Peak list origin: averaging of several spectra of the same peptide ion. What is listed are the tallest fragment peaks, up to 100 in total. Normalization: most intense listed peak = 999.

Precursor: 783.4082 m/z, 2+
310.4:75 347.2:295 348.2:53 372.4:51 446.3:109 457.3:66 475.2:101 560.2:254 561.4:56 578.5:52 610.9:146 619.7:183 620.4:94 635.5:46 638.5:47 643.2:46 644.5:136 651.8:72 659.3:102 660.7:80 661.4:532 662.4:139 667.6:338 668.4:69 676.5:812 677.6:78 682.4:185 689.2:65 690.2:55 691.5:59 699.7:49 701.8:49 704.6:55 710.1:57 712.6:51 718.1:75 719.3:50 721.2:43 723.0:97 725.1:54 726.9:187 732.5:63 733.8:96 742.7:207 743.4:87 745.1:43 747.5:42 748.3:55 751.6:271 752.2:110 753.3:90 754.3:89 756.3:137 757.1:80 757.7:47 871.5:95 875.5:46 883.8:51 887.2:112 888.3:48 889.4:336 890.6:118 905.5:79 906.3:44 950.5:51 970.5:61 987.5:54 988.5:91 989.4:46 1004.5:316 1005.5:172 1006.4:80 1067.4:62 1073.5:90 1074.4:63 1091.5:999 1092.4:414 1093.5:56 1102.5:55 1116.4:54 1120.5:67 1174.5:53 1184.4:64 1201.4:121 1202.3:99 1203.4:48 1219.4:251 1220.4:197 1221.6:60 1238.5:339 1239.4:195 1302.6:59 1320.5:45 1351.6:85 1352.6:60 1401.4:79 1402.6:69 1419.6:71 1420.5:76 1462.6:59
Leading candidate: LTLM[Oxidation]SDDLTNVTVK - 99%
Explained intensity: 59% | Bond coverage: 12 of 13 | Protein match: Uncharacterized lipoprotein YedD (yedD, P31063) | Species: Escherichia coli
Labelled peaks: 347.2 (y3) | 446.3 (y4) | 457.3 (b4-H2O) | 475.2 (b4) | 560.2 (y5) | 610.9 (y11-H2O 2+) | 619.7 (y11 2+) | 659.3 (b6-H2O) | 661.4 (y6) | 662.4 (y6 isotope) | 676.5 (y12 2+) | 726.9 (y13 2+) | 756.3 (y7-H2O) | 871.5 (y8-H2O) | 889.4 (y8) | 890.6 (y8 isotope) | 905.5 (b8) | 987.5 (y9-NH3) | 1004.5 (y9) | 1005.5 (y9 isotope) | 1073.5 (y10-H2O) | 1091.5 (y10) | 1092.4 (y10 isotope) | 1102.5 (b10-H2O) | 1120.5 (b10) | 1219.4 (b11) | 1220.4 (b11 isotope) | 1238.5 (y11) | 1239.4 (y11 isotope) | 1302.6 (b12-H2O) | 1320.5 (b12) | 1351.6 (y12) | 1352.6 (y12 isotope) | 1419.6 (b13) | 1420.5 (b13 isotope)

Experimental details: The sample under study is from Escherichia coli. How were the ions fragmented? By CID. Fragment masses are of low resolution, good to about 0.5 m/z.